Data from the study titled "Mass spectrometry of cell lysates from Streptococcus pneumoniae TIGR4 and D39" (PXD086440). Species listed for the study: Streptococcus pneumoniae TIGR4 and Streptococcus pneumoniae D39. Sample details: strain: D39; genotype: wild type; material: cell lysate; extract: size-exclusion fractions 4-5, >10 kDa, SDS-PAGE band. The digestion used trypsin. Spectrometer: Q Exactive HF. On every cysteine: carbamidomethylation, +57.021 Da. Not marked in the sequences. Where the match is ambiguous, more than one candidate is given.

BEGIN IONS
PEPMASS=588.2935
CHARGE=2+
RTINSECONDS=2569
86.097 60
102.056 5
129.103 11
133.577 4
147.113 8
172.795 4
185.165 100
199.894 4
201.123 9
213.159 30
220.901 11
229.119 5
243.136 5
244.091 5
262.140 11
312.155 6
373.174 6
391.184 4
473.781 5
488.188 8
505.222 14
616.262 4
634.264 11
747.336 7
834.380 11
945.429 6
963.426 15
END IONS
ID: LVESLENEDK [firm, 99%]
Molecular formula: C49H82N12O21
Monoisotopic mass: 1174.5717 Da
Precursor mass error: +0.6 ppm
Matched intensity: 87%
Protein: UDP-N-acetylmuramoyl-tripeptide--D-alanyl-D-alanine ligase (murF, A0A0H2ZN51)
Taxon: Streptococcus pneumoniae
Residues the ladder does not order: L1-V2, S4-L5
Labelled peaks: 185.165: a2, 86.097: imm(L/I), 213.159: b2, 963.426: y8, 505.222: y4, 834.380: y7, 262.140: y2, 129.103: y1-H2O, 634.264: y5, 201.123: int. SL, 147.113: y1, 373.174: y3-H2O, 945.429: y8-H2O, 229.119: int. VE, 243.136: int. LE, 244.091: int. EN, 102.056: imm(E), 616.262: y5-H2O, 391.184: y3